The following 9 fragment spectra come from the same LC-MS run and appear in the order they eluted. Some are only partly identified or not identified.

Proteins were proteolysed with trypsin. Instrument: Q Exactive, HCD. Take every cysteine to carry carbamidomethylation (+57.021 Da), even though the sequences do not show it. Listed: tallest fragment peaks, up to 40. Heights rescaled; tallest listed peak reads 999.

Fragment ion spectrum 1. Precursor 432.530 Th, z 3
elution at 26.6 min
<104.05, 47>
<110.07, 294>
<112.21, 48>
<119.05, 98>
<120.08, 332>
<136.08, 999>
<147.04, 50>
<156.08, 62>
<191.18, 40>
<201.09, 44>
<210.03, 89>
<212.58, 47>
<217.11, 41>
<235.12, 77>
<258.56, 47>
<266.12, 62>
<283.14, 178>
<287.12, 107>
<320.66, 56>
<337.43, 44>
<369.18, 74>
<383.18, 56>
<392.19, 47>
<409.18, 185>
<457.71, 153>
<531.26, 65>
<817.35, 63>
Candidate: none found

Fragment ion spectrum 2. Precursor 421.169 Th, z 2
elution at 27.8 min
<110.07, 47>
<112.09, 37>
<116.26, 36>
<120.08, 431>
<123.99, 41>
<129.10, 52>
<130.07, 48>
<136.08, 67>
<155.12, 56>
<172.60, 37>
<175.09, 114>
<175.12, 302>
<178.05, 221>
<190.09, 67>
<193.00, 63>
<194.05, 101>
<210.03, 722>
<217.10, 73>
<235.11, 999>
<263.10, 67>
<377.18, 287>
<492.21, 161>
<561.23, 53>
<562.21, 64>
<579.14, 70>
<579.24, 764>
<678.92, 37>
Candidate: DFSDSDR
How sure: likely
Competing matches: n/a
Fragment matches: 120.08 immonium F | 175.12 y1 | 235.11 a2 | 263.10 b2 | 377.18 y3 | 492.21 y4 | 561.23 y5-H2O | 562.21 y5-NH3 | 579.24 y5

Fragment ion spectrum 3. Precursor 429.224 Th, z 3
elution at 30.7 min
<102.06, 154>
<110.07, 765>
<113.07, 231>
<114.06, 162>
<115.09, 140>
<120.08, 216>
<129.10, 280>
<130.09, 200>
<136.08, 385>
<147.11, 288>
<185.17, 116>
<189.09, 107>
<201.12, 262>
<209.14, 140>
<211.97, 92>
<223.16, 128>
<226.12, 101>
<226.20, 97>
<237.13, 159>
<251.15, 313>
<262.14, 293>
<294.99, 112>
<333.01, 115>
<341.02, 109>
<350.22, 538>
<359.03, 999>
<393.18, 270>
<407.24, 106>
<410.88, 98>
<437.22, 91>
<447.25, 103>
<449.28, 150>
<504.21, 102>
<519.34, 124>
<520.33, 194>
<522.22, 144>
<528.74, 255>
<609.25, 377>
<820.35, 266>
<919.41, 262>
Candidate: not identified

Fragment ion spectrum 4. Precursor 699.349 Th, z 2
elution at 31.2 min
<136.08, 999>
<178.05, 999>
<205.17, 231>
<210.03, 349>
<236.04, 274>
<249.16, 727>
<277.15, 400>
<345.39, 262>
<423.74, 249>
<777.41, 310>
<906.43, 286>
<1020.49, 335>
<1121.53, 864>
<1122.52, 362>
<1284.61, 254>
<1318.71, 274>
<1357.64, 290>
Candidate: IYTNENNTSTLK
How sure: very likely
Competing matches: n/a
Elemental formula: C59H96N16O23; Calculated mass: 1396.6834 Da; Residues the ladder does not order: N4-E5, N6-K12
Fragment matches: 136.08 immonium Y | 249.16 a2 | 277.15 b2 | 777.41 y7 | 1020.49 y9 | 1121.53 y10 | 1284.61 y11

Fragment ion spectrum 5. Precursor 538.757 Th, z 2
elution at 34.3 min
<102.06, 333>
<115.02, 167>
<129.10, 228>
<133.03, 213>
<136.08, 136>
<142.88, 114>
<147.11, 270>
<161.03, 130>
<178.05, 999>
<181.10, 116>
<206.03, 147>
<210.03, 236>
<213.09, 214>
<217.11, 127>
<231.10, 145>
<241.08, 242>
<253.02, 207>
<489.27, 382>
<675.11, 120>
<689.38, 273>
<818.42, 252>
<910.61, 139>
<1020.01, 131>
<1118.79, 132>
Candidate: unassigned

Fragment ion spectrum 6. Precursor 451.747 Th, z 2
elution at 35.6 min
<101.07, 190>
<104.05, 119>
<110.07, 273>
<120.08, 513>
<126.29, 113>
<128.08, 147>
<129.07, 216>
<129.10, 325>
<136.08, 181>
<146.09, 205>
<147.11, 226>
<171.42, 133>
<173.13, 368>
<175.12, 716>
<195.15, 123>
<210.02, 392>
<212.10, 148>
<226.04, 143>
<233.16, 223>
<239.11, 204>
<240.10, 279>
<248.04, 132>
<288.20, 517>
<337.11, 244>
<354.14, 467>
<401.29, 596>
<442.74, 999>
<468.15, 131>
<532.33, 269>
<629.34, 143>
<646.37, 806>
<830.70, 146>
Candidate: QQNMLLR
How sure: very likely
Competing matches: n/a
Elemental formula: C37H67N13O11S; Calculated mass: 901.4804 Da; Residues the ladder does not order: none
Fragment matches: 101.07 a1 | 104.05 immonium M | 175.12 y1 | 239.11 b2-H2O | 240.10 b2-NH3 | 288.20 y2 | 354.14 b3-NH3 | 401.29 y3 | 442.74 precursor-H2O^2+ | 532.33 y4 | 629.34 y5-NH3 | 646.37 y5

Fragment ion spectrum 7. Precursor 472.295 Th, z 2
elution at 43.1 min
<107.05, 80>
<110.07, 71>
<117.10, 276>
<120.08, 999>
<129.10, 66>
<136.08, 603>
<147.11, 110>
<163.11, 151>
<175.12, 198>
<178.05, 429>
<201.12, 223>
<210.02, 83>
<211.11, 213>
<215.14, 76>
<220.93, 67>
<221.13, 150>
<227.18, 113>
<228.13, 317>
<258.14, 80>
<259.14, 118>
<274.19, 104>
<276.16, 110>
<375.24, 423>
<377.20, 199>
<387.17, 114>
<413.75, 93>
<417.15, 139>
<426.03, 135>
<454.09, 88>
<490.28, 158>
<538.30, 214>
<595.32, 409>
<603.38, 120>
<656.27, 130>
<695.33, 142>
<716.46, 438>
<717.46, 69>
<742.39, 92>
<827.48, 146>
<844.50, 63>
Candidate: VQLLLTEK
How sure: very likely
Competing matches: n/a
Elemental formula: C43H78N10O13; Calculated mass: 942.5750 Da; Residues the ladder does not order: T6-E7
Fragment matches: 129.10 y1-H2O | 147.11 y1 | 211.11 b2-NH3 | 228.13 b2 | 258.14 y2-H2O | 377.20 y3 | 413.75 y7-H2O^2+ | 490.28 y4 | 603.38 y5 | 716.46 y6 | 827.48 y7-NH3 | 844.50 y7

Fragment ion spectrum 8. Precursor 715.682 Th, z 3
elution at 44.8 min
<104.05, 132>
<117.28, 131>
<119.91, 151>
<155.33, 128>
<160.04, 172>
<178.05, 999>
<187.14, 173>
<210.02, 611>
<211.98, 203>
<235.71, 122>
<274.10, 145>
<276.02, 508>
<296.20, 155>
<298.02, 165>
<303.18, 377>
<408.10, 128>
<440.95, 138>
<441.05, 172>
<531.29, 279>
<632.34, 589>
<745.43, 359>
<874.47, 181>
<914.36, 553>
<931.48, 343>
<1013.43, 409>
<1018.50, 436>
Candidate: no confident match

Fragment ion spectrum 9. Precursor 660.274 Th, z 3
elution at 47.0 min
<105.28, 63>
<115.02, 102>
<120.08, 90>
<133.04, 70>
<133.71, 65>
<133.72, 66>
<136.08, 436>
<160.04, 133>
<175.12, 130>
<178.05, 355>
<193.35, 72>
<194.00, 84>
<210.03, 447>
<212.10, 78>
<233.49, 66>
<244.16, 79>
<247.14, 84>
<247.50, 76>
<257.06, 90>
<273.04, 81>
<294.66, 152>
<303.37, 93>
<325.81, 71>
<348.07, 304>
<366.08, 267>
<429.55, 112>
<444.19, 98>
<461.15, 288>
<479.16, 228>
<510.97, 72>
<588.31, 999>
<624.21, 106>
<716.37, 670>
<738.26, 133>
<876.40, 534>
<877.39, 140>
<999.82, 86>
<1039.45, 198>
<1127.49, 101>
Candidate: unidentified